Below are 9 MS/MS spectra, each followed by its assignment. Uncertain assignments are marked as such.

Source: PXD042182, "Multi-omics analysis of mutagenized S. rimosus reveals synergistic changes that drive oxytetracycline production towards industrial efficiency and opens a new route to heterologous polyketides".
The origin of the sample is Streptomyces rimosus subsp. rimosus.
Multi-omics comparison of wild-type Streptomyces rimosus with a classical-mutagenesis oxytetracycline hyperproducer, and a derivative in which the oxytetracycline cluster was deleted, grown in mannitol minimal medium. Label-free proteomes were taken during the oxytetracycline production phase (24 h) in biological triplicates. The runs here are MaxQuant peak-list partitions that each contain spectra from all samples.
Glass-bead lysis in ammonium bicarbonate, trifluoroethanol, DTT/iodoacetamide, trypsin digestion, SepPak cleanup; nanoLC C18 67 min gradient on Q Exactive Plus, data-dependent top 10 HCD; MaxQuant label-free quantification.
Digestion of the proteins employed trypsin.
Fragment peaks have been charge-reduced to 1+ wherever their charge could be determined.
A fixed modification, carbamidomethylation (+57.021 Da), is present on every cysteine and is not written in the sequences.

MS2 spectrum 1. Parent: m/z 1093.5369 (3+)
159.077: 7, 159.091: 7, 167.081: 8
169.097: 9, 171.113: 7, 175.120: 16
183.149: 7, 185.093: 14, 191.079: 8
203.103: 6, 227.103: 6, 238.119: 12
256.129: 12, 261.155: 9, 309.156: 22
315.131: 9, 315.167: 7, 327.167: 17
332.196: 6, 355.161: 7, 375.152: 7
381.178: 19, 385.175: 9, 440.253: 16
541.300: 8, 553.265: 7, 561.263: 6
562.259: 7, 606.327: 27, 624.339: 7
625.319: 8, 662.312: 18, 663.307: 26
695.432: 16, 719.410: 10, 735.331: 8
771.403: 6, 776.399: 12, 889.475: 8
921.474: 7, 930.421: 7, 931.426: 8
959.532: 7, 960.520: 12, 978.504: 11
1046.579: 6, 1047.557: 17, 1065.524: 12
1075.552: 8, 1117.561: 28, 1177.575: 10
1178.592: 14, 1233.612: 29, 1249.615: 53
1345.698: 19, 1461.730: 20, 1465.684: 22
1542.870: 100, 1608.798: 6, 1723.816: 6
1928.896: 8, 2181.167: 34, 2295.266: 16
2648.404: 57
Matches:
  ATHLPAM[Oxidation]LGGGLLGAYCLSEPSSGSDAASLTTR at M+1	60%
  none of these	40%
Precursor neutral mass: 3277.589 Da (M+1 peak)
Peak assignments: 175.120 y1+ | 719.410 y7+ | 921.474 y9+ | 978.504 y10+ | 1065.524 y11+ | 1249.615 y13+ | 1465.684 y15+

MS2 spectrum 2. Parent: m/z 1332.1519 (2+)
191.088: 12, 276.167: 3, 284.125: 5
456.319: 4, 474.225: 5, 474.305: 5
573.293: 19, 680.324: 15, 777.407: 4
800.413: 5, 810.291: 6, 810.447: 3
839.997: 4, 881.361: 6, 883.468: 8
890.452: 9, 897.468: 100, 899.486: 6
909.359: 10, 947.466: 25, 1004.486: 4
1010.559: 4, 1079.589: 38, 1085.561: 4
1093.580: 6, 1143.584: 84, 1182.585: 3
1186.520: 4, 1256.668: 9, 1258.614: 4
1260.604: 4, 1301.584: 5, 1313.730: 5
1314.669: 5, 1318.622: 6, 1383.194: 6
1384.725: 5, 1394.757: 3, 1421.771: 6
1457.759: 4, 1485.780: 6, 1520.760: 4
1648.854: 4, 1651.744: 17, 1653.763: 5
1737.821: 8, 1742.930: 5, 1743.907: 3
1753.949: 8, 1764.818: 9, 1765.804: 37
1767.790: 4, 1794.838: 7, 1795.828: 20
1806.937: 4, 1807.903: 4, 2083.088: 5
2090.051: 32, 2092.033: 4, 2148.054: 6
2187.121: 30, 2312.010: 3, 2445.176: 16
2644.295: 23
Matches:
  LAETTGPGESAYTQLPVGPM[Oxidation]GDVVTR at M+1	85%
  none of these	15%
Modifications: oxidation on M20; Backbone bonds with an ion: 11 of 25; Organism: Streptomyces rimosus; Precursor neutral mass: 2662.289 Da (M+1 peak); Residues whose order the peaks leave open: L1-G6, P7-E9, S10-A11, P16-V17, P19-D22, T25-R26
Peak assignments: 276.167 y2+ | 284.125 internal PGE | 474.305 y4+ | 573.293 b6+ | 883.468 y9-CH4SO+ | 890.452 y8+ | 947.466 y9+ | 1079.589 y11-CH4SO+ | 1143.584 y11+ | 1256.668 y12+ | 1384.725 y13+ | 1485.780 y14+ | 1648.854 y15+ | 1806.937 y17+ | 2090.051 y20+

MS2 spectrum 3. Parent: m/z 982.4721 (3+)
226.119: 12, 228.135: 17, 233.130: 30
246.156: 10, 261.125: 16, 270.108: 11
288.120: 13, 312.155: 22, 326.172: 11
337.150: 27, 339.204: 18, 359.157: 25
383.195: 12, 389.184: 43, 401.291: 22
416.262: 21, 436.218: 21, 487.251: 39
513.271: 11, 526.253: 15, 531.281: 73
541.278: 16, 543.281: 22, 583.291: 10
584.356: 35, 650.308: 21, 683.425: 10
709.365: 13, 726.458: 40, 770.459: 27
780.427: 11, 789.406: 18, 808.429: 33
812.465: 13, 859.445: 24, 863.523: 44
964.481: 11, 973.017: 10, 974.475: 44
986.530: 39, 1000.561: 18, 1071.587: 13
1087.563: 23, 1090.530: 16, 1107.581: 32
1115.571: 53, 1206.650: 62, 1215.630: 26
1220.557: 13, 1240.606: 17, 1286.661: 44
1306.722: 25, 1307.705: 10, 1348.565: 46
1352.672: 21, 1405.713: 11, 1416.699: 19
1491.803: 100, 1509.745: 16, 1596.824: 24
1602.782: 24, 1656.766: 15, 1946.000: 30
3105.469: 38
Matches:
  RTPDAPAVSGPDGSANYAQLDAWADGIAR at M+3	85%
  RTPDAPAVSGPDGSAN[Deamidated]YAQLDAWADGIAR at M+2	5%
A deamidated peptide is hard to tell from a heavier isotope of the unmodified one.
Modifications: none; Backbone bonds with an ion: 11 of 28; Organism: Streptomyces rimosus; Precursor neutral mass: 2944.394 Da (M+3 peak); Residues whose order the peaks leave open: R1-A5, P6-A7, S9-Y17, A22-A24, G26-I27, A28-R29
Peak assignments (top candidate): 246.156 y2+ | 270.108 internal GPD | 339.204 internal APAV | 416.262 y4+ | 513.271 y5-H2O+ | 531.281 y5+ | 541.278 b5+ | 709.365 b7+ | 808.429 b8+ | 859.445 y8+ | 974.475 y9+ | 1087.563 y10+ | 1215.630 y11+ | 1286.661 y12+ | 1656.766 b17+

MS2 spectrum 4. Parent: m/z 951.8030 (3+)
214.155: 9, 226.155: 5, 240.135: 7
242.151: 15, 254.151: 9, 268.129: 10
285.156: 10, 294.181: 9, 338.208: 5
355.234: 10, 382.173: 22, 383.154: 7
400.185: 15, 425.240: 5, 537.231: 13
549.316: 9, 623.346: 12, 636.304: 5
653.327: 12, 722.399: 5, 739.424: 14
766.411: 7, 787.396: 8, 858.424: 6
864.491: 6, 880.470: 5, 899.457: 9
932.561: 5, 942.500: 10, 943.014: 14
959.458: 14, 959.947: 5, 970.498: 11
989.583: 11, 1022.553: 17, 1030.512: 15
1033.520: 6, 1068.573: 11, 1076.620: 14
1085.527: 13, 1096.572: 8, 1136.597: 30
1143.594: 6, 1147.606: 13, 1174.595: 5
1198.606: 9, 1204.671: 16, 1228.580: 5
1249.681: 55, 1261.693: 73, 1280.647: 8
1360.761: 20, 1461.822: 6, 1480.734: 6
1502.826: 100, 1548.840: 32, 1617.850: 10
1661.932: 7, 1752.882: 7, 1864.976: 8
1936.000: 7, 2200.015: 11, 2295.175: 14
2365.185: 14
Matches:
  GSGSAQATQEALSALEAHIATHGDGFLRG at M+1	90%
Modifications: none; Backbone bonds with an ion: 10 of 28; Organism: Streptomyces rimosus; Precursor neutral mass: 2852.387 Da (M+1 peak); Residues whose order the peaks leave open: G1-Q6, A7-E10, L12-L15, E16-A17, H22-D24, G25-G29
Peak assignments: 549.316 y5+ | 858.424 y8+ | 959.458 y9+ | 1030.512 y10+ | 1143.594 y11+ | 1174.595 y23-NH3++ | 1280.647 y12+ | 1480.734 y14+ | 1864.976 y18+ | 1936.000 y19+ | 2365.185 y23+

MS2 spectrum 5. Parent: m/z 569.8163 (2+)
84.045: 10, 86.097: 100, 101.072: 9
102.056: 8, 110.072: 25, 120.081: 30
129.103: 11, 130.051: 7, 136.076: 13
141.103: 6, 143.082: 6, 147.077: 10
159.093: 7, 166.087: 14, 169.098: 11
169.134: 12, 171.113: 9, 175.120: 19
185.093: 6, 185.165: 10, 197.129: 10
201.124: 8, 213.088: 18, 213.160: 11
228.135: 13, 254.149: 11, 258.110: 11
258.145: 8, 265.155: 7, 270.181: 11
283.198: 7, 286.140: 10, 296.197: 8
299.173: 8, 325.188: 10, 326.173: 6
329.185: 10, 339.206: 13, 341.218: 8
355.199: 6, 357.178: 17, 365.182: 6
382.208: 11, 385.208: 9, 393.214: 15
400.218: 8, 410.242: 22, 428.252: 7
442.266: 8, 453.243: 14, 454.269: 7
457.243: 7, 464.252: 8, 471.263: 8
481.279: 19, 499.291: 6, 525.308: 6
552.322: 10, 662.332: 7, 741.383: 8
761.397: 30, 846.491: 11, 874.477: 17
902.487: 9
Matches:
  VPAHIDQIVF	50%
  none of these	50%
Precursor neutral mass: 1137.618 Da
Peak assignments: 84.045 Imm-Q-NH3 | 86.097 Imm-L/I | 101.072 Imm-Q | 110.072 Imm-H | 120.081 Imm-F | 166.087 y1+ | 169.134 a2+ | 197.129 b2+ | 265.155 y2+ | 341.218 internal QIV | 357.178 internal IDQ | 662.332 internal PAHIDQ | 761.397 b7+ | 846.491 a8+ | 874.477 b8+

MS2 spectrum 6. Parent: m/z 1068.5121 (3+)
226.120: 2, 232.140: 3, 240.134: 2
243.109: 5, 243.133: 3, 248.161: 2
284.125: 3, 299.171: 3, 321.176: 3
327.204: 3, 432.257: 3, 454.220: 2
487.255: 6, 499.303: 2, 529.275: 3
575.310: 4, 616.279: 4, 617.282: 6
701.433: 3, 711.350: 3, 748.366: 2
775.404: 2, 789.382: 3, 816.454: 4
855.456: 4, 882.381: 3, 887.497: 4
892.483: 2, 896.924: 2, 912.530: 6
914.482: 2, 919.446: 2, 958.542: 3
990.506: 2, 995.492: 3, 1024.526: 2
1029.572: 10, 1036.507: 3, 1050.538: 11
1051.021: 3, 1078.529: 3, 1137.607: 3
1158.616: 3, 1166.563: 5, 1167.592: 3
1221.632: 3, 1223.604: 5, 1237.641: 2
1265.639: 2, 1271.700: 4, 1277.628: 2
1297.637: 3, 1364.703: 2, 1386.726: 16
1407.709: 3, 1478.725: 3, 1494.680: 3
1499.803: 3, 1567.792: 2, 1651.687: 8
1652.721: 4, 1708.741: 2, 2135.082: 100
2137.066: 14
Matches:
  VEVGGDRDAYEYLVSAAWDGHGPLVGVQSR at M+1	60%
  none of these	40%
Precursor neutral mass: 3202.514 Da (M+1 peak)
Peak assignments: 529.275 y5-NH3+ | 775.404 y15++ | 882.381 b9-NH3+ | 912.530 y9+ | 1221.632 y12+ | 1407.709 y13+ | 1478.725 y14+

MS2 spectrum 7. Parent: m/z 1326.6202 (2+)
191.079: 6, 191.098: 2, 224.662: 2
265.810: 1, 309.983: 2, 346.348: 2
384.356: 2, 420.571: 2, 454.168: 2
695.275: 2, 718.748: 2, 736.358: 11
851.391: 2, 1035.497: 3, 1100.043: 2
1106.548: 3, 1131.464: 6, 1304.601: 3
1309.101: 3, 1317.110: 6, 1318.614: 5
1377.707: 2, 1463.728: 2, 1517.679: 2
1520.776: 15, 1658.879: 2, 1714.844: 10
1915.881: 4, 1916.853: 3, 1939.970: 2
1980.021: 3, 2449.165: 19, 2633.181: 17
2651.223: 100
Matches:
  SDNHSTASHGHGPFIAAIDQGTTSSR at M+1	90%
Modifications: none; Backbone bonds with an ion: 9 of 25; Organism: Streptomyces rimosus; Precursor neutral mass: 2651.226 Da (M+1 peak); Residues whose order the peaks leave open: S1-D2, N3-H4, S5-H9, G10-H11, P13-I15, A17-I18, Q20-R26
Peak assignments: 454.168 b4+ | 695.275 b7-H2O+ | 736.358 y7+ | 851.391 y8+ | 1035.497 y10+ | 1106.548 y11+ | 1131.464 b11+ | 1317.110 precursor-H2O++ | 1463.728 y14+ | 1520.776 y15+ | 1714.844 y17+ | 1915.881 b19+ | 2449.165 y24+ | 2651.223 precursor+

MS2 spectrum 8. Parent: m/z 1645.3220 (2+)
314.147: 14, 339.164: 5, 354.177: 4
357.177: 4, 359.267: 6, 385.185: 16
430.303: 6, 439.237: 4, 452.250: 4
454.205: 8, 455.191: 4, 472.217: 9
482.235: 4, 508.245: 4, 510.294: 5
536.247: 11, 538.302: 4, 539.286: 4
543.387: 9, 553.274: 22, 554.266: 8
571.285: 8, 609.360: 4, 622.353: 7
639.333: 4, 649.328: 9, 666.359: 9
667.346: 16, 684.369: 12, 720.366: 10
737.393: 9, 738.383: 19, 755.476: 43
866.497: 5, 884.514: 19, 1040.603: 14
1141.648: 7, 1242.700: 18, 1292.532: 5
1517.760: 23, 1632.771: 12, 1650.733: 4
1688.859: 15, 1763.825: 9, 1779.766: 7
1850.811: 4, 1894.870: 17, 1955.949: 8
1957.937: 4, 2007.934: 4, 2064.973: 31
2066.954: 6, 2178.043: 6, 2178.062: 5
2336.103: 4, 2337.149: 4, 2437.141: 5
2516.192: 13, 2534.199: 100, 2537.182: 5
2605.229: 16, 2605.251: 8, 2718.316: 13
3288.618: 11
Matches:
  NAQASVLAPTGTIGLMMDCDTTGVEPDLALVK at M+1	99%
Modifications: only the fixed ones; Backbone bonds with an ion: 22 of 31; Organism: Streptomyces rimosus; Precursor neutral mass: 3288.629 Da (M+1 peak); Residues whose order the peaks leave open: N1-Q3, A8-P9, G11-T12, C19-D20, G23-V24, P26-D27, L30-K32
Peak assignments: 314.147 b3+ | 357.177 internal PTGT | 359.267 y3+ | 385.185 b4+ | 430.303 y4+ | 454.205 b5-H2O+ | 455.191 b5-NH3+ | 472.217 b5+ | 510.294 internal PDLAL | 543.387 y5+ | 553.274 b6-H2O+ | 554.266 b6-NH3+ | 571.285 b6+ | 609.360 internal PDLALV | 666.359 b7-H2O+ | 667.346 b7-NH3+ | 684.369 b7+ | 737.393 b8-H2O+ | 738.383 b8-NH3+ | 755.476 y7+ | 866.497 y8-H2O+ | 884.514 y8+ | 1040.603 y10+ | 1141.648 y11+ | 1242.700 y12+ | 1517.760 y14+ | 1632.771 y15+ | 1763.825 y16+ | 1894.870 y17+ | 2007.934 y18+ | 2064.973 y19+ | 2178.043 y20+ | 2336.103 y22+ | 2437.141 y23+ | 2605.251 y25+ | 2718.316 y26+ | 3288.618 precursor+

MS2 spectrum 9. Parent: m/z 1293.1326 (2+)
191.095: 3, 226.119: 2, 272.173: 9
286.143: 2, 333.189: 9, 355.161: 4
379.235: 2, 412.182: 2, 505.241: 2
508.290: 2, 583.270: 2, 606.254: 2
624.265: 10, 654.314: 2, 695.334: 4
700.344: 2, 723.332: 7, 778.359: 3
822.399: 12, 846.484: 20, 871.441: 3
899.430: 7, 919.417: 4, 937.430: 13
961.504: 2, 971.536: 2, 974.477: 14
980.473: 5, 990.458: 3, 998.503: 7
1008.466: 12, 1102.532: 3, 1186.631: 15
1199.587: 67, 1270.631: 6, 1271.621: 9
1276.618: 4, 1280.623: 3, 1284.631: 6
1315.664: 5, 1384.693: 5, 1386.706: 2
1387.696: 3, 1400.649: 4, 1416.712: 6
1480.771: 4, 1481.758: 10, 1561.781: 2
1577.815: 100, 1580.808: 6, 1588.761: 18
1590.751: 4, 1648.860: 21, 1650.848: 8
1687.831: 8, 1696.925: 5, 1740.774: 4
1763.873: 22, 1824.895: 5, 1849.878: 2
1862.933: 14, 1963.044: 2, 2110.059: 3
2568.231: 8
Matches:
  PAGEGPDVVDAPPLAPGAPVLCGDTGR	99%
Modifications: only the fixed ones; Precursor error: -3.3 ppm; Backbone bonds with an ion: 16 of 26; Organism: Streptomyces rimosus; Precursor neutral mass: 2584.251 Da; Residues whose order the peaks leave open: P1-G3, P6-D7, P13-L14, G17-A18, P19-V20, L21-C22, G23-D24, T25-R27
Peak assignments: 226.119 b3+ | 286.143 internal VDA | 333.189 y3+ | 355.161 b4+ | 379.235 internal APPL | 412.182 b5+ | 505.241 y5+ | 606.254 b7-H2O+ | 624.265 b7+ | 695.334 a8+ | 723.332 b8+ | 778.359 y7+ | 822.399 b9+ | 919.417 b10-H2O+ | 937.430 b10+ | 974.477 y9+ | 980.473 a11+ | 990.458 b11-H2O+ | 1008.466 b11+ | 1102.532 y11+ | 1199.587 y12+ | 1270.631 y13+ | 1284.631 precursor-NH3++ | 1315.664 b14+ | 1386.706 b15+ | 1480.771 y15+ | 1577.815 y16+ | 1648.860 y17+ | 1763.873 y18+ | 1862.933 y19+